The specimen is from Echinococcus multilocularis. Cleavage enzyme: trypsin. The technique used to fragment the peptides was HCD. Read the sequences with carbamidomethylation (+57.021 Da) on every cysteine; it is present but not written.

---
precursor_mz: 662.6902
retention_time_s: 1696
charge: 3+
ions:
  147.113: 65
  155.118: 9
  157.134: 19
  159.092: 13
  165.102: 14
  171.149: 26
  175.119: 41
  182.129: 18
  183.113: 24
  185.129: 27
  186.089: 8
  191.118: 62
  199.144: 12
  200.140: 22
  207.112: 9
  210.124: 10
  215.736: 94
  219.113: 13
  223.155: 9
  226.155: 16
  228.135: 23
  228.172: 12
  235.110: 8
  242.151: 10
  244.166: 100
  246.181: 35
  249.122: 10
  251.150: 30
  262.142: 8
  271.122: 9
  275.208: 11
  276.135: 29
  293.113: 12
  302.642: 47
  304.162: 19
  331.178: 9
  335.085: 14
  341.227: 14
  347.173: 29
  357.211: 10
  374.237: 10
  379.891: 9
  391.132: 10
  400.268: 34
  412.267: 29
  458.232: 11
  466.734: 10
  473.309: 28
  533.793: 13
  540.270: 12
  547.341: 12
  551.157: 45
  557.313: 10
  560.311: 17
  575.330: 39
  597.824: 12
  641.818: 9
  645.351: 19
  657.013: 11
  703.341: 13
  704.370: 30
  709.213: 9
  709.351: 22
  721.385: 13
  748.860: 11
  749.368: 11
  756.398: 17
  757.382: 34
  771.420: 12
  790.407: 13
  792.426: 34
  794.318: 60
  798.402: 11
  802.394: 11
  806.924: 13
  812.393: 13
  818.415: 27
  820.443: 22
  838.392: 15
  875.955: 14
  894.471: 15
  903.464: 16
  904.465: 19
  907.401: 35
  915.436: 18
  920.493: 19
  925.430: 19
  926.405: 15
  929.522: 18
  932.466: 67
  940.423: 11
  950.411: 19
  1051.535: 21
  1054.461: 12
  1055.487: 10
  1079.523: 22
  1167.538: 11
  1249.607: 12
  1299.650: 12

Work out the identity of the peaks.
- y_1 +K, 147.11
- y_2 +V, 246.18
- y_3 +Q, 374.24
- y_4 +V, 473.31
- y_7 +FGD, 792.43
- y_8 +Q, 920.49
- y_11 +QNH, 1299.65
- y_13²⁺ +VL, 756.40
- b_2 +KA, 200.14
- b_8, 929.52
- b_9²⁺ +H, 533.79
- b_10²⁺ +Q, 597.82
- b_13²⁺ +FGD, 757.38
- b_14²⁺ +V, 806.92
- y_2-H2O, 228.17
- y_3-NH3, 357.21
- y_8-NH3, 903.46
- y_11-NH3²⁺, 641.82
- b_2-H2O, 182.13
- b_2-NH3, 183.11
- b_3-H2O²⁺, 165.10
- b_5-NH3, 557.31
- b_14-NH3²⁺, 798.40
- prec-NH3³⁺, 657.01
- int. AFQ, 347.17

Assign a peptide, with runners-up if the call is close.
1) KAFQVLQNHQFGDVQVK (99%)

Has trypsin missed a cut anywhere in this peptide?
1, on the C-terminal side of K1.

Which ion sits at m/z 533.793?
Assignment for m/z 533.793: b_9²⁺, i.e. the first 9 residues (KAFQVLQNH), charge 2+.